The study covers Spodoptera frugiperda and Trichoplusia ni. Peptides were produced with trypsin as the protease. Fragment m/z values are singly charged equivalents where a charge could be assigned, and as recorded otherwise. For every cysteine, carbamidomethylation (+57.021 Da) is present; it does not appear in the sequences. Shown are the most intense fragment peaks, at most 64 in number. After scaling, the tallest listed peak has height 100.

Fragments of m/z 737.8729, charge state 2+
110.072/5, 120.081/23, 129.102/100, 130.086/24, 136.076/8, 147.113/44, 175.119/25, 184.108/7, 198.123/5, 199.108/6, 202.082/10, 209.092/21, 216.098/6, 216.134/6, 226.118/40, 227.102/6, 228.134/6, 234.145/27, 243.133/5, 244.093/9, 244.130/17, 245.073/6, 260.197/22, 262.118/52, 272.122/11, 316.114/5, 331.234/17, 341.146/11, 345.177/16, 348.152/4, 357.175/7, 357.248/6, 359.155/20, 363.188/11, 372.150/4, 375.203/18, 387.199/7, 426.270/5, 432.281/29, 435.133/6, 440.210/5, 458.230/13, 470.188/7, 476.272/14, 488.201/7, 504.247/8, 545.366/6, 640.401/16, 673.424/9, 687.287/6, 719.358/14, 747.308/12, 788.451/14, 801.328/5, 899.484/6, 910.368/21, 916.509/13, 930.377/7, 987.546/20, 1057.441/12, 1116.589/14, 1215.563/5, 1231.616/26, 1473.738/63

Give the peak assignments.
129.102 = y1-18 | 147.113 = y1 | 226.118 = b2-18 | 432.281 = y4 | 1231.616 = y11 | 130.086 = y1-17 | 260.197 = y2 | 987.546 = y9 | 359.155 = b3 | 244.130 = b2 | 331.234 = y3 | 1116.589 = y10 | 788.451 = y7 | 916.509 = y8 | 341.146 = b3-18 | 673.424 = y6 | 470.188 = b4-18 | 357.175 = int. DQI | 488.201 = b4 | 930.377 = b8 | 545.366 = y5 | 899.484 = y8-17 | 216.134 = a2 | 227.102 = b2-17 | 316.114 = int. DEA | 372.150 = int. QDQ

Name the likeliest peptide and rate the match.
{"DKDEAQDQITALK": "near certain"}

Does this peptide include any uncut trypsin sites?
No cut occurred after K2, so the count is 1.

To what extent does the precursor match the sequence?
Against the calculated m/z of 737.8728, the error is +0.1 ppm.

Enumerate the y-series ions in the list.
y1, y2, y3, y4, y5, y6, y7, y8, y9, y10 and y11.